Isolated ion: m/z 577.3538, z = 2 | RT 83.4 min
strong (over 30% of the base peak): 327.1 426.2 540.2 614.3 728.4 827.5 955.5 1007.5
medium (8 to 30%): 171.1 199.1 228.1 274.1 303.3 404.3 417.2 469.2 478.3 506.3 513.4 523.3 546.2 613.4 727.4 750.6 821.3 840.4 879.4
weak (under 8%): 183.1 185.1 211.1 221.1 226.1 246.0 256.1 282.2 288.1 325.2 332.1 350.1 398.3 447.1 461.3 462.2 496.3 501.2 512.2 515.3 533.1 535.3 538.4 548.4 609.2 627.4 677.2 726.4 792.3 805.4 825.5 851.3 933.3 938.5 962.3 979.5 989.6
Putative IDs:
1. VVQVNPITGVK [almost certain, 99%]
Theoretical neutral mass: 1152.6867 Da | Mass error: +5.5 ppm | Order not fixed by the main ion series: P6-I7
Ions assigned:
ion	m/z
a2	171.1
b2	199.1
y2-18	228.1
y2	246.0
y3	303.3
b3	327.1
a4	398.3
y4	404.3
b4	426.2
y9-18^2	469.2
y9^2	478.3
b5-17	523.3
b5	540.2
y6	614.3
y7	728.4
y8	827.5
y9-17	938.5
y9	955.5
b10-18	989.6
b10	1007.5

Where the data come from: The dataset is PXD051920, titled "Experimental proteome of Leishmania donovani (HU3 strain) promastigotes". The material is from Leishmania donovani. Mid-log promastigotes lysed in SDS/urea buffer; S-Trap trypsin digestion or short-run SDS-PAGE in-gel digestion with trypsin or chymotrypsin; C18 desalting; nanoLC (180 min gradient, C18) on LTQ-Orbitrap Velos Pro, top-20 DDA with dynamic exclusion. The sample: strain: HU3; material: promastigote cells; time: mid-logarithmic growth phase; medium: RPMI with 10% fetal bovine serum and hemin. For digestion, trypsin was used. The experiment used LTQ Orbitrap Velos as its mass spectrometer. Fragments were measured at unit resolution, so match them within 0.5 m/z.